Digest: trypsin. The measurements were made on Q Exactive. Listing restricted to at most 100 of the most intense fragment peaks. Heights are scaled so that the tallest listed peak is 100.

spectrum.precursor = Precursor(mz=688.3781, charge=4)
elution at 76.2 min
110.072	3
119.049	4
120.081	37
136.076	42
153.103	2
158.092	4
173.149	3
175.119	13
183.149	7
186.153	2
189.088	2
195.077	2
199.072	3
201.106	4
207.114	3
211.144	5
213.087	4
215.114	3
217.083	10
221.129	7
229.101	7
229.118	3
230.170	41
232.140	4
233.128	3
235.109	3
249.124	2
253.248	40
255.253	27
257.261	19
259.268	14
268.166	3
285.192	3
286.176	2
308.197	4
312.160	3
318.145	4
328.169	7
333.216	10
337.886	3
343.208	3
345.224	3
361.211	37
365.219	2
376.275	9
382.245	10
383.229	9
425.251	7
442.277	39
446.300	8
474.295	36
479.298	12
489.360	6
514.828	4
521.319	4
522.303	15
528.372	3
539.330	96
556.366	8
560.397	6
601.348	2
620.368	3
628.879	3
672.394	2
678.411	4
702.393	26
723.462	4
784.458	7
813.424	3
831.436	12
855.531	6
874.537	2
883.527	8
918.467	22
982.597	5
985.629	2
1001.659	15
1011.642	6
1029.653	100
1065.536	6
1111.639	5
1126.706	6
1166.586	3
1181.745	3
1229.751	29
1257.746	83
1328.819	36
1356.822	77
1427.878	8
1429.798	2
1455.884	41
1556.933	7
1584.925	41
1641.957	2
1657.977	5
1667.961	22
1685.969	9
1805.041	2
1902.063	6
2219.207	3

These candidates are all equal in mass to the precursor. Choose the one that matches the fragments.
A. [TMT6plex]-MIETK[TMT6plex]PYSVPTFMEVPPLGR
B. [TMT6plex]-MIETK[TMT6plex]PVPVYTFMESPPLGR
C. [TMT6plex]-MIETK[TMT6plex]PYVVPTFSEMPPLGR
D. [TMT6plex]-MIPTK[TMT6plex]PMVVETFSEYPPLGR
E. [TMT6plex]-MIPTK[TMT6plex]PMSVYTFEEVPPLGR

[TMT6plex]-MIPTK[TMT6plex]PMVVETFSEYPPLGR, listed as D.

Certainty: fairly confident
Fragment matches:
120.081	F immonium
136.076	Y immonium
158.092	y1-17
175.119	y1
183.149	internal IP-28
189.088	internal SE-28
199.072	internal SE-18
201.106	internal PM-28
207.114	internal FS-28
211.144	internal IP
215.114	y2-17
217.083	internal SE
221.129	internal TF-28
229.101	internal PM
229.118	internal VE
230.170	whole tag
232.140	y2
235.109	internal FS
249.124	internal TF
268.166	internal PLG
308.197	internal PPL
328.169	internal PMV
333.216	a1
345.224	y3
361.211	b1
365.219	internal PPLG
425.251	y4-17
442.277	y4
446.300	a2
474.295	b2
522.303	y5-17
539.330	y5
556.366	internal PTK[TMT6plex]
620.368	b7-18^2
672.394	b4
702.393	y6
784.458	b10-17^2
813.424	y7-18
831.436	y7
883.527	internal PTK[TMT6plex]PMV
918.467	y8
1001.659	a5
1011.642	b5-18
1029.653	b5
1065.536	y9
1126.706	b6
1166.586	y10
1229.751	a7
1257.746	b7
1328.819	a8
1356.822	b8
1455.884	b9
1556.933	a10
1584.925	b10
1657.977	a11
1667.961	b11-18
1685.969	b11
1902.063	b13-18